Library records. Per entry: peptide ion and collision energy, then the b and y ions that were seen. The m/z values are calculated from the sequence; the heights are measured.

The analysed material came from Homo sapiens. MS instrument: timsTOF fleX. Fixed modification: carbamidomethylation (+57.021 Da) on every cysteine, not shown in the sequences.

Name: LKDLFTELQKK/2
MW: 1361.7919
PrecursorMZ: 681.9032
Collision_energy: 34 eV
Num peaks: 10
242.186 80 b2
357.213 88 b3
516.350 45 y4
617.366 70 b5
718.413 100 b6
746.441 53 y6
893.509 79 y7
1006.593 71 y8
1088.599 57 b9
1121.620 53 y9

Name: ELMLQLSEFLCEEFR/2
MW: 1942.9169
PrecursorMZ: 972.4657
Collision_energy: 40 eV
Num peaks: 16
243.134 98 b2
322.187 39 y2
374.174 51 b3
451.230 83 y3
487.258 99 b4
580.273 59 y4
615.317 100 b5
728.401 97 b6
740.303 53 y5
815.433 93 b7
853.387 94 y6
944.476 87 b8
1000.456 59 y7
1129.498 55 y8
1216.530 41 y9
1329.614 41 y10

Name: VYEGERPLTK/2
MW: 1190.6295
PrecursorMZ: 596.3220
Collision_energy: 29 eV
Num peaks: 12
392.182 28 b3
458.297 4 y4
578.246 15 b5
614.398 14 y5
734.347 27 b6
743.441 22 y6
800.462 51 y7
831.400 14 b7
929.505 100 y8
944.484 29 b8
1045.531 23 b9
1092.568 37 y9

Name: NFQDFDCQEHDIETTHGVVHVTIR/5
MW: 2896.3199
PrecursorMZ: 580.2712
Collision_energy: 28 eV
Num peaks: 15
288.203 42 y2
362.727 100 y6++
389.251 45 y3
440.772 63 y8++
488.319 68 y4
509.301 68 y9++
559.825 41 y10++
610.349 56 y11++
625.378 49 y5
674.870 97 y12++
724.446 53 y6
823.515 23 y7
857.455 46 y15++
880.536 52 y8
1017.595 34 y9

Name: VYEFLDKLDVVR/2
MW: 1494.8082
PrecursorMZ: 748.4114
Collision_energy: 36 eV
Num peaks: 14
263.139 49 b2
373.256 65 y3
392.182 100 b3
488.283 65 y4
539.250 44 b4
601.367 38 y5
652.334 59 b5
729.462 42 y6
767.361 44 b6
844.489 51 y7
957.573 31 y8
1104.641 15 y9
1123.567 38 b9
1233.684 48 y10

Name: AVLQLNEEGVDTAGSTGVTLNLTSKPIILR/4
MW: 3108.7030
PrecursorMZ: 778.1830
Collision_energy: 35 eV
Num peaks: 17
401.287 23 y3
525.340 51 b5
611.424 59 y5
639.382 34 b6
684.932 100 y12++
734.466 69 y13++
762.977 34 y14++
813.501 43 y15++
857.017 43 y16++
885.528 39 y17++
897.468 32 b8
921.046 38 y18++
927.599 13 y8
954.489 36 b9
971.570 49 y19++
1053.557 37 b10
1168.584 21 b11

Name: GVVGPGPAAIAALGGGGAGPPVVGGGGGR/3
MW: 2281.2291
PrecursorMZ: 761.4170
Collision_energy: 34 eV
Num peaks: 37
256.166 39 b3
346.183 29 y4
426.738 67 y10++
455.249 82 y11++
460.226 50 y6
467.261 46 b6
519.278 58 y13++
547.789 63 y14++
559.295 56 y7
564.314 40 b7
576.299 65 y15++
604.810 55 y16++
635.351 27 b8
658.363 41 y8
661.352 63 y17++
696.871 47 y18++
706.388 53 b9
755.416 44 y9
819.472 61 b10
824.450 26 y21++
852.469 100 y10
890.509 27 b11
909.490 37 y11
961.547 57 b12
980.527 52 y12
985.532 62 y25++
1037.549 25 y13
1074.631 54 b13
1094.570 52 y14
1131.652 29 b14
1151.592 35 y15
1208.613 15 y16
1245.695 24 b16
1302.716 32 b17
1373.754 34 b18
1430.775 10 b19
1463.771 7 y19

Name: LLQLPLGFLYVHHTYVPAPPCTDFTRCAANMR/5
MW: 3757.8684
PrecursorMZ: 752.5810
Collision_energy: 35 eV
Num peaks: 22
355.234 67 b3
468.318 39 b4
490.232 44 y8++
491.239 14 y4
562.277 17 y5
563.766 37 y9++
565.371 41 b5
671.803 40 y11++
678.455 35 b6
722.307 41 y6
735.476 32 b7
751.818 55 y12++
800.345 79 y13++
816.967 48 b14++
848.871 98 y14++
878.408 31 y7
882.545 29 b8
884.390 48 y15++
898.498 43 b15++
932.916 100 y16++
948.033 17 b16++
1032.078 34 b18++

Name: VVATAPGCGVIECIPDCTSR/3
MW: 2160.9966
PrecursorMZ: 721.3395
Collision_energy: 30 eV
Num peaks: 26
368.158 89 y6++
371.229 35 b4
424.700 58 y7++
442.266 30 b5
504.716 30 y8++
523.229 31 y4
569.237 41 y9++
596.340 38 b7
638.256 28 y5
703.824 45 y12++
735.309 100 y6
756.371 37 b8
813.392 24 b9
848.393 25 y7
860.876 45 y15++
896.395 55 y16++
912.461 18 b10
946.919 28 y17++
982.437 29 y18++
1008.424 19 y8
1025.545 31 b11
1137.466 17 y9
1154.587 35 b12
1250.550 46 y10
1314.618 60 b13
1427.702 15 b14

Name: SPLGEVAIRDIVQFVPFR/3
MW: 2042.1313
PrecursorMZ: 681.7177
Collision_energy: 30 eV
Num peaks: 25
298.176 70 b3
355.198 83 b4
419.240 47 y3
484.240 39 b5
518.309 42 y4
519.783 62 b10++
576.325 100 b11++
583.309 50 b6
625.859 84 b12++
638.862 48 y10++
654.346 30 b7
665.377 76 y5
689.888 43 b13++
695.404 65 y11++
730.922 50 y12++
763.422 20 b14++
767.430 37 b8
780.456 61 y13++
793.436 28 y6
844.978 37 y14++
873.489 25 y15++
892.504 44 y7
930.031 40 y16++
1038.558 46 b10
1151.642 48 b11

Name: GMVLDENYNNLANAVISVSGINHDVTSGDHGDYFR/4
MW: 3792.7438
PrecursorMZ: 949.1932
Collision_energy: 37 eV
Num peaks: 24
288.138 44 b3
397.683 78 y6++
401.222 29 b4
485.251 28 y3
516.249 45 b5
600.278 40 y4
627.281 37 y11++
645.291 43 b6
657.299 70 y5
684.794 100 y12++
759.334 82 b7
794.358 57 y6
810.345 30 y14++
895.398 52 y16++
922.398 54 b8
938.914 7 y17++
988.448 67 y18++
1031.964 79 y19++
1036.440 60 b9
1088.506 32 y20++
1138.041 56 y21++
1173.559 53 y22++
1230.581 36 y23++
1266.099 8 y24++